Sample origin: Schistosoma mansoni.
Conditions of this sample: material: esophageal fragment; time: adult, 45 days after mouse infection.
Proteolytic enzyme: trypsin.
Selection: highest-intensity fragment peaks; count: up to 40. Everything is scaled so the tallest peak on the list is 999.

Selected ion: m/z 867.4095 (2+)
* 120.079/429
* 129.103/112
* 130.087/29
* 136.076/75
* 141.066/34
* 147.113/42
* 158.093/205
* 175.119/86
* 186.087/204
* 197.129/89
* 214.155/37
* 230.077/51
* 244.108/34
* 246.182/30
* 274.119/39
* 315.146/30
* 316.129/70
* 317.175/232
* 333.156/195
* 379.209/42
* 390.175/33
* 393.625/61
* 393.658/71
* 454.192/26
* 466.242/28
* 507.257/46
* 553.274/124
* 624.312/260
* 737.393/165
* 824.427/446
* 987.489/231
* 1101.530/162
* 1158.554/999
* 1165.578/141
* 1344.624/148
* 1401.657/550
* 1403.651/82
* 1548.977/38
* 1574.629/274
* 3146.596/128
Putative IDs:
1. NAFGWGNYSIASSGFR: 99%
Mods: none
Calculated monoisotopic mass: 1732.7958 Da
Mass error: +5.0 ppm
Share of listed intensity explained: 74%
Bond coverage: 13 of 15
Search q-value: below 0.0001
Protein: Serine/threonine kinase (A0A3Q0KQ72)
Residues the ladder does not order: N1-A2, G14-F15
Fragment matches: y1 175.119 | y3 379.209 | y4 466.242 | y5 553.274 | y6 624.312 | y7 737.393 | y8 824.427 | y9 987.489 | y10 1101.530 | y11 1158.554 | y12 1344.624 | y13 1401.657 | b2 186.087 | b3 333.156 | b4 390.175 | b3-H2O 315.146 | b3-NH3 316.129 | a2 158.093 | int GW 244.108 | immonium F 120.079 | immonium Y 136.076